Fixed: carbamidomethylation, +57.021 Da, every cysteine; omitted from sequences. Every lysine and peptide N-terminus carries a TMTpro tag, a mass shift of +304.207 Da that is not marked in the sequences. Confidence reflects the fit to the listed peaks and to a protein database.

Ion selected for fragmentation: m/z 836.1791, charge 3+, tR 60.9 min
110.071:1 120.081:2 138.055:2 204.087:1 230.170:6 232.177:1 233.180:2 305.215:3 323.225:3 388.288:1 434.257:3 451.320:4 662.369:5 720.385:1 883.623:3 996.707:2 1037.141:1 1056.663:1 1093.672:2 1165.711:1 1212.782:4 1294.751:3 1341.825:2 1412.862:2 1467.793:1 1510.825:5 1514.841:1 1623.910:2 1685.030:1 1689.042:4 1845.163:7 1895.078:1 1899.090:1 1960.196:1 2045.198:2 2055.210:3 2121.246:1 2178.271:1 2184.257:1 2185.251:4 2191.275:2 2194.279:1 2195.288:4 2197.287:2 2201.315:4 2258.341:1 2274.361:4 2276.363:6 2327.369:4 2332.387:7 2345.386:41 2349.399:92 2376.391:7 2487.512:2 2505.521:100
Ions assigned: 451.320 is y1 +K, 883.623 is y2 +K, 996.707 is y3 +I, 1212.782 is y5 +SE, 1341.825 is y6 +E, 1412.862 is y7 +A, 1845.163 is y8 +K, 1960.196 is y9 +D, 1037.141 is y10²⁺ +L, 434.257 is b1 +E, 662.369 is b3 +LD, 1165.711 is b5 +KA, 1294.751 is b6 +E, 1510.825 is b8 +SE, 1623.910 is b9 +I, 305.215 is cleaved tag
Assignment: ELDKAESEIKK - 90%
PTMs: only the fixed ones; Formula: C87[13C]28H196N18[15N]8O33; Calculated monoisotopic mass: 2505.5160 Da; Matched intensity: 13%; Bond coverage: 9 of 10; Taxon: Rattus norvegicus; Observed mass: 2505.515 Da; Order not fixed by the main ion series: S7-E8

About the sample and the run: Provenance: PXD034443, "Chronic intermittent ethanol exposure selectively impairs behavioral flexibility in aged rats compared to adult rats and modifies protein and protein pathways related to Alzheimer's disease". Sample source (organism): Rattus norvegicus. Sample details: material: hippocampus; time: young adult (8 weeks old at start); tmt mix: ethanol gavage and water gavage rats; fraction: 3. The proteins were cleaved with trypsin. Spectrometer: Q Exactive HF.